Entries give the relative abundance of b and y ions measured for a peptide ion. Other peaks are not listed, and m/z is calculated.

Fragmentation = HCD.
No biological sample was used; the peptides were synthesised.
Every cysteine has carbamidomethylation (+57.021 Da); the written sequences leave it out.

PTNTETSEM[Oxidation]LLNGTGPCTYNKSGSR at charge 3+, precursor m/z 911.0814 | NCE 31
175.119; 193 [y1]
199.108; 445 [b2]
313.151; 349 [b3]
319.172; 289 [y3]
406.204; 505 [y4]
414.198; 277 [b4]
536.746; 253 [y9^2]
543.241; 241 [b5]
585.272; 445 [y10^2]
613.783; 614 [y11^2]
648.342; 277 [y6]
692.817; 217 [y13^2]
749.839; 349 [y14^2]
806.381; 205 [y15^2]
811.406; 313 [y7]
912.453; 289 [y8]
1007.399; 289 [b9]
1044.478; 409 [y19^2]
1095.002; 253 [y20^2]
1120.483; 277 [b10]
1169.537; 795 [y10]
1226.558; 999 [y11]
1384.627; 470 [y13]
1611.754; 361 [y15]

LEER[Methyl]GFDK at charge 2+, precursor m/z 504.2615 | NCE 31
147.113; 529 [y1]
243.134; 230 [b2]
262.140; 230 [y2]
318.677; 30 [y5^2]
372.177; 30 [b3]
383.198; 470 [y6^2]
409.208; 20 [y3]
431.209; 50 [b7^2]
447.719; 270 [y7^2]
466.230; 80 [y4]
542.293; 50 [b4]
599.315; 50 [b5]
636.346; 90 [y5]
746.383; 250 [b6]
765.389; 370 [y6]
861.410; 999 [b7]
894.432; 360 [y7]

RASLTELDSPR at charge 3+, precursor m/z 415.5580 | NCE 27
175.119; 70 [y1]
228.146; 20 [b2]
265.158; 30 [b5^2]
272.172; 130 [y2]
294.161; 50 [y5^2]
315.178; 170 [b3]
359.204; 619 [y3]
428.262; 440 [b4]
474.231; 999 [y4]
529.309; 260 [b5]
587.315; 529 [y5]
658.352; 829 [b6]
716.357; 210 [y6]
771.436; 20 [b7]
817.405; 20 [y7]

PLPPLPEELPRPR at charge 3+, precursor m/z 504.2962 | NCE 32
175.119; 12 [y1]
211.144; 195 [b2]
272.172; 12 [y2]
308.197; 85 [b3]
319.708; 73 [y5^2]
384.230; 49 [y6^2]
497.277; 609 [y8^2]
525.326; 37 [y4]
553.819; 158 [y9^2]
602.346; 999 [y10^2]
650.872; 890 [y11^2]
707.414; 24 [y12^2]
767.452; 12 [y6]
993.548; 110 [y8]
1203.684; 12 [y10]

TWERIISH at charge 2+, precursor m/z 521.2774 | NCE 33
156.077; 999 [y1]
243.109; 210 [y2]
288.134; 40 [b2]
356.193; 20 [y3]
470.754; 70 [y7^2]
573.278; 80 [b4]
625.378; 40 [y5]
686.362; 100 [b5]
754.421; 180 [y6]
799.446; 190 [b6]
886.478; 260 [b7]
940.500; 30 [y7]

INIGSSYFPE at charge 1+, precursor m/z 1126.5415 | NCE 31
148.060; 40 [y1]
228.134; 629 [b2]
245.113; 999 [y2]
341.218; 110 [b3]
392.182; 300 [y3]
398.240; 110 [b4]
485.272; 50 [b5]
572.304; 60 [b6]
735.367; 120 [b7]
882.436; 90 [b8]

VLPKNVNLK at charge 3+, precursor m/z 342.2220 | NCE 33
147.113; 789 [y1]
213.160; 390 [b2]
260.197; 340 [y2]
294.179; 40 [y5^2]
358.227; 200 [y6^2]
374.240; 509 [y3]
406.753; 529 [y7^2]
473.308; 230 [y4]
587.351; 999 [y5]
715.446; 829 [y6]
812.499; 60 [y7]

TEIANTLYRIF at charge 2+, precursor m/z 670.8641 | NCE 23
166.086; 230 [y1]
231.098; 999 [b2]
279.170; 230 [y2]
344.182; 519 [b3]
415.219; 300 [b4]
435.271; 310 [y3]
529.262; 90 [b5]
531.783; 819 [b9^2]
555.819; 230 [y9^2]
588.325; 330 [b10^2]
598.335; 509 [y4]
630.309; 150 [b6]
711.419; 370 [y5]
743.393; 70 [b7]
812.466; 360 [y6]
906.457; 90 [b8]
926.509; 669 [y7]
997.547; 959 [y8]
1062.558; 300 [b9]
1110.631; 599 [y9]
1175.642; 70 [b10]

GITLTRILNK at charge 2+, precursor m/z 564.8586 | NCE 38
147.113; 250 [y1]
171.113; 420 [b2]
261.156; 270 [y2]
272.160; 250 [b3]
321.700; 20 [b6^2]
374.240; 80 [y3]
385.245; 20 [b4]
429.282; 50 [y7^2]
479.806; 210 [y8^2]
486.292; 20 [b5]
487.324; 40 [y4]
536.348; 20 [y9^2]
642.393; 240 [b6]
643.425; 140 [y5]
744.473; 539 [y6]
755.477; 130 [b7]
857.557; 450 [y7]
868.561; 130 [b8]
958.604; 999 [y8]
982.604; 130 [b9]

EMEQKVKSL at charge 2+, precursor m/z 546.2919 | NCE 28
132.102; 150 [y1]
219.134; 999 [y2]
261.090; 280 [b2]
347.229; 539 [y3]
351.729; 90 [y6^2]
390.133; 100 [b3]
416.250; 200 [y7^2]
446.297; 240 [y4]
480.745; 589 [b8^2]
481.771; 519 [y8^2]
518.192; 80 [b4]
574.392; 430 [y5]
646.286; 130 [b5]
702.451; 390 [y6]
745.355; 470 [b6]
831.493; 819 [y7]
873.450; 290 [b7]
960.482; 110 [b8]
962.534; 70 [y8]

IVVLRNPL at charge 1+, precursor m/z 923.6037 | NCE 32
213.160; 430 [b2]
229.155; 170 [y2]
312.228; 460 [b3]
343.198; 100 [y3]
425.312; 100 [b4]
499.299; 80 [y4]
581.413; 999 [b5]
612.383; 80 [y5]
695.456; 859 [b6]
810.520; 699 [y7]

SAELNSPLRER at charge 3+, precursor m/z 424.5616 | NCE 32
159.076; 270 [b2]
175.119; 140 [y1]
288.119; 50 [b3]
304.162; 30 [y2]
335.703; 80 [y5^2]
379.219; 110 [y6^2]
436.241; 300 [y7^2]
492.783; 669 [y8^2]
557.304; 999 [y9^2]
592.823; 200 [y10^2]
670.399; 30 [y5]
757.432; 20 [y6]
871.474; 20 [y7]

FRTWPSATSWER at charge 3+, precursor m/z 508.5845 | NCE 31
175.119; 270 [y1]
245.624; 20 [y3^2]
289.140; 70 [y4^2]
296.156; 150 [b4^2]
304.162; 190 [y2]
339.664; 40 [y5^2]
344.682; 110 [b5^2]
388.198; 100 [b6^2]
405.224; 120 [b3]
423.716; 40 [b7^2]
467.225; 60 [y8^2]
474.240; 40 [b8^2]
490.241; 529 [y3]
577.273; 899 [y4]
591.304; 999 [b4]
678.321; 929 [y5]
688.839; 20 [y11^2]
749.358; 440 [y6]
775.389; 240 [b6]
836.390; 340 [y7]
846.426; 260 [b7]
933.442; 30 [y8]
947.473; 20 [b8]